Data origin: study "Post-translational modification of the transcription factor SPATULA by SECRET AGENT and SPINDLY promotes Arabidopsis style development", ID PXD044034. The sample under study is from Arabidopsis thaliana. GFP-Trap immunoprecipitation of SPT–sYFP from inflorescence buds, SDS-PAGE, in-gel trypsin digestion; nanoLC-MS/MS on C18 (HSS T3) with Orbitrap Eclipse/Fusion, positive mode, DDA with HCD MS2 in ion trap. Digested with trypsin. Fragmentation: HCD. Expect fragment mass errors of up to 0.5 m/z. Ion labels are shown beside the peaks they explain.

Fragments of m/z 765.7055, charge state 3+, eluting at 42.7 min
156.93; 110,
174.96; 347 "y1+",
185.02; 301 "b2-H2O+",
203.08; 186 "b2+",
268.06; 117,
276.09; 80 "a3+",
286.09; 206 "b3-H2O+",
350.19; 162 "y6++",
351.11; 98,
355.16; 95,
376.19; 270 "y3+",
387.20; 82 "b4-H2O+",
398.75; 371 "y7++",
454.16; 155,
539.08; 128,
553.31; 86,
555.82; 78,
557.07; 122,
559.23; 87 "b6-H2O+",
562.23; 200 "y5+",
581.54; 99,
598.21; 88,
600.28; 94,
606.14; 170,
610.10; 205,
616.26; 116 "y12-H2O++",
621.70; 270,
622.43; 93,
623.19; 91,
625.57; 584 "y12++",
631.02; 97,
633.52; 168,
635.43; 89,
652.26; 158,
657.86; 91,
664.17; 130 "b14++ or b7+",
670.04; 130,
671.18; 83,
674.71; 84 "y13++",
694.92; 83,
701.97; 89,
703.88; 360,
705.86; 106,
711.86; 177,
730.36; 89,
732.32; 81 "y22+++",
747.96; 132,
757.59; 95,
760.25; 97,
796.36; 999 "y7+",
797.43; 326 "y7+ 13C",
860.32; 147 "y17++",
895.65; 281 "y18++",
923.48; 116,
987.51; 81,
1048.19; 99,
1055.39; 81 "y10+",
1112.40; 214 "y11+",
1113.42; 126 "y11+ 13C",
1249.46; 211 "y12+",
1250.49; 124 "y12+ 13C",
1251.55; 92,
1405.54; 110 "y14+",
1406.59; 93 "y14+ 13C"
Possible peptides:
1. TTTTTASLIGVHGSGDPHADNSR (0.99)
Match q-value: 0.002
Residues whose order the peaks leave open: S7-I9, S14-D16, A19-D20, N21-S22